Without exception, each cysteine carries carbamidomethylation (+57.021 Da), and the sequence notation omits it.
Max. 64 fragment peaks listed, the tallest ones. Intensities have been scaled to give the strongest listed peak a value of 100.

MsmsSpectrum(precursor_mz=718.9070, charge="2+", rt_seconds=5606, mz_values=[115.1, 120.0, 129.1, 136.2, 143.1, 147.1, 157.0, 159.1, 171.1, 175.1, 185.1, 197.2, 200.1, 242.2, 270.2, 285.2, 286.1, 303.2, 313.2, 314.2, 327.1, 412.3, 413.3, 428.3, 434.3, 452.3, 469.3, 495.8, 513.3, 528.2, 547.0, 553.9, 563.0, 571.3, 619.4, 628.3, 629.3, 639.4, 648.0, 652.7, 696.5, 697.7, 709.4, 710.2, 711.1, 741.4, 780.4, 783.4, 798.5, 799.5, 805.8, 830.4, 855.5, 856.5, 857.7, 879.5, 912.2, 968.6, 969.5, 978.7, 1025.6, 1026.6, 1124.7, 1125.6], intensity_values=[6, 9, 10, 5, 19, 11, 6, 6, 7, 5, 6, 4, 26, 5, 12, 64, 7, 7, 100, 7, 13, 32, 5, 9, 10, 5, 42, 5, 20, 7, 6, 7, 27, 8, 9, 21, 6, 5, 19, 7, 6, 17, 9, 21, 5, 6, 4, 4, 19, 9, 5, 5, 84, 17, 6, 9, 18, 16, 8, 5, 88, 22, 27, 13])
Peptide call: [Carbamyl]-VGIVGLGGLGHMGVK (prob. 90%)
Modifications: carbamylation on the N-terminus
Calculated monoisotopic mass: 1435.7970 Da
Precursor mass error: +1.7 ppm
Neutral mass: 1435.799 Da
Order not shown by the fragments: G13-V14
Peak identities: 115.1 a1; 129.1 y1-H2O; 143.1 b1; 147.1 y1; 200.1 b2; 285.2 a3; 303.2 y3; 313.2 b3; 412.3 b4; 413.3 b4 M+1; 428.3 y9²⁺; 434.3 y4; 452.3 b5-NH3; 469.3 b5; 513.3 y11²⁺; 563.0 y12²⁺; 571.3 y5; 619.4 y13²⁺; 628.3 y6; 629.3 y6 M+1; 639.4 b7; 648.0 y14²⁺; 696.5 b8; 710.2 precursor-H2O²⁺; 741.4 y7; 780.4 y8-H2O; 798.5 y8; 799.5 y8 M+1; 855.5 y9; 856.5 y9 M+1; 968.6 y10; 969.5 y10 M+1; 1025.6 y11; 1026.6 y11 M+1; 1124.7 y12; 1125.6 y12 M+1

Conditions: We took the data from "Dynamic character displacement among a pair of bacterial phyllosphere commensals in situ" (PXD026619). Species in the dataset: Rhizobium sp. Leaf68 and Sphingomonas sp. Leaf257. Two leaf commensal bacteria, Sphingomonas Leaf257 and Rhizobium Leaf68, were recovered from Arabidopsis phyllosphere after mono- or co-colonization and their proteomes compared. Growth on agar served as a reference to in planta conditions. The aim was to test whether co-occurrence shifts proteome allocation. Protease for the digest: trypsin. Which instrument and fragmentation? Orbitrap Fusion and HCD. Low-resolution MS/MS; allow 0.5 m/z on fragment masses.